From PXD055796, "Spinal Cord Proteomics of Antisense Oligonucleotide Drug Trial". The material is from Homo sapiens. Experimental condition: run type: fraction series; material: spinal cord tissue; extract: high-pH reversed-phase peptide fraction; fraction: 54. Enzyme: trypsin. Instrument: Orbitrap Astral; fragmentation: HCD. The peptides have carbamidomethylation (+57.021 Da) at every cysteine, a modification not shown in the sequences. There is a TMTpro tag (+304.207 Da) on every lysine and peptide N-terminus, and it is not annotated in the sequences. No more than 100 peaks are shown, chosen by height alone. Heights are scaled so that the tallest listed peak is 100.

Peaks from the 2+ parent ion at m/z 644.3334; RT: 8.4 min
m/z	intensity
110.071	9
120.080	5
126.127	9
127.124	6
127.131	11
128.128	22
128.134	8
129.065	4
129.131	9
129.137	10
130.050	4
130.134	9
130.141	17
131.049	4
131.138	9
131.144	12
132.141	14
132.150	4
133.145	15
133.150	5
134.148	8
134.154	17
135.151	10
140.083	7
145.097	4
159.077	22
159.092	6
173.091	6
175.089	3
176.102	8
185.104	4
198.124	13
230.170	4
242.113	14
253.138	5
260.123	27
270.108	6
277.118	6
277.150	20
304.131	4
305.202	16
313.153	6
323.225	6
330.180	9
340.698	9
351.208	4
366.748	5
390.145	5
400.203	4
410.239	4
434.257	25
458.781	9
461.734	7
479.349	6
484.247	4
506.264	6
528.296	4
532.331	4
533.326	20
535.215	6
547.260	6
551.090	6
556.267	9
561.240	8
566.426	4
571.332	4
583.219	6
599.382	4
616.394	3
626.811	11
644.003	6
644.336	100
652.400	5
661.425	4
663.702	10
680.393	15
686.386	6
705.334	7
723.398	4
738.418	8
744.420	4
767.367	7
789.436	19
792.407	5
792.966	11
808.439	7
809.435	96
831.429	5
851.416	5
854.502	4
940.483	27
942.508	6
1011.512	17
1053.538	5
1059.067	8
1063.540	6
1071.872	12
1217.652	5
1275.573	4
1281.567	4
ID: EVFEMATR[Deamidated]
Probability: 0.90
PTMs: citrullination on R8
Elemental formula: C50[13C]7H91N11[15N]2O18S
Share of listed intensity explained: 58%
Bond coverage: 7 of 7
Labelled peaks: 120.080 F immonium, 126.127 reporter, 127.124 reporter, 127.131 reporter, 128.128 reporter, 128.134 reporter, 129.131 reporter, 129.137 reporter, 130.134 reporter, 130.141 reporter, 131.138 reporter, 131.144 reporter, 132.141 reporter, 132.150 reporter, 133.145 reporter, 133.150 reporter, 134.148 reporter, 134.154 reporter, 135.151 reporter, 159.077 y1-NH3, 176.102 y1, 260.123 y2-NH3, 277.150 y2, 304.131 internal MAT, 330.180 y3-H2O, 434.257 b1, 533.326 b2, 644.336 precursor++, 652.400 a3, 680.393 b3, 809.435 b4, 940.483 b5, 1011.512 b6